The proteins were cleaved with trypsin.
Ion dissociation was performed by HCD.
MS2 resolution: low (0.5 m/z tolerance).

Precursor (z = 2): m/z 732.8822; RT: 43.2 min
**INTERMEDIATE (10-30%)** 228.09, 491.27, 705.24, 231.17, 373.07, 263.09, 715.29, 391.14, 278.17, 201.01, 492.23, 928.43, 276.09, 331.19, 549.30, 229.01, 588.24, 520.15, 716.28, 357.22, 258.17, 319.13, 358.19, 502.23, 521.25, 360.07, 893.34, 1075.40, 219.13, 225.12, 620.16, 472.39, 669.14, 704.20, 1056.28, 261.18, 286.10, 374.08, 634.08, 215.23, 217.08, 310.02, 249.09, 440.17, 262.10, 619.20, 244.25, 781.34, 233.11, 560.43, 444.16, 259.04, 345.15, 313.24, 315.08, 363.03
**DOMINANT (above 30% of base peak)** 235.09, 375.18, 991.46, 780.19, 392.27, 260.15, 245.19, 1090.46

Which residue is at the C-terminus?
Lysine, K.

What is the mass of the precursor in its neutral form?
It is 1463.750 Da, since (m/z − 1.00728) × 2 gives that value.

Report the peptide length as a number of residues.
12 residues in total.

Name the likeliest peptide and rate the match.
NLFVC[+57.0215]NSQEILK
Estimated confidence: very high, 99%

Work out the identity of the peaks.
b2 228.09, y2 260.15, b3-H2O 357.22, b3 375.18, y4 502.23, y8 991.46, b9-NH3 1075.40, y9 1090.46

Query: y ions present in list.
y2, y4, y8 and y9.

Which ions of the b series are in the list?
b2 and b3.